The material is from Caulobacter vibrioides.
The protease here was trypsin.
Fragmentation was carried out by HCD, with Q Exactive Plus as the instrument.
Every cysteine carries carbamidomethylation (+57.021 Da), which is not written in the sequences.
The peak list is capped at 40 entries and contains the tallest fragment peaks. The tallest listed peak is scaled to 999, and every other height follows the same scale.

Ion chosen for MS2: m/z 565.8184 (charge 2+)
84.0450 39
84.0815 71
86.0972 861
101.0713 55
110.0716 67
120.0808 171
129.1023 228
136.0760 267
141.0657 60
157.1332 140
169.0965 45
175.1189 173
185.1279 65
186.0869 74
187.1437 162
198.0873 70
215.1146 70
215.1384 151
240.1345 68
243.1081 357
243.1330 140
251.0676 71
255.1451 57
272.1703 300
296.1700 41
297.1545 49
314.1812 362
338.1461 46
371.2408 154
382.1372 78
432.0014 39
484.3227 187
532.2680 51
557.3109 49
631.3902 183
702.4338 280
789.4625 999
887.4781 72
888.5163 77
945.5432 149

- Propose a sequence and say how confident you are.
  GGAGVSAFLVPR [0.99]

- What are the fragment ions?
  y1 (175.1189), y2 (272.1703), y3 (371.2408), y4 (484.3227), y5 (631.3902), y6 (702.4338), y7 (789.4625), y8 (888.5163), y9 (945.5432), b3 (186.0869), b4 (243.1081), y2-NH3 (255.1451), a4 (215.1146), parent-NH3^2+ (557.3109), immonium L/I (86.0972), immonium F (120.0808)

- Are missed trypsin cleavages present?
  There are none.

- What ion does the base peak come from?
  For m/z 789.4625, the assignment is y7: the last 7 residues (SAFLVPR), charge 1+.

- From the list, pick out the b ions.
  b3 and b4.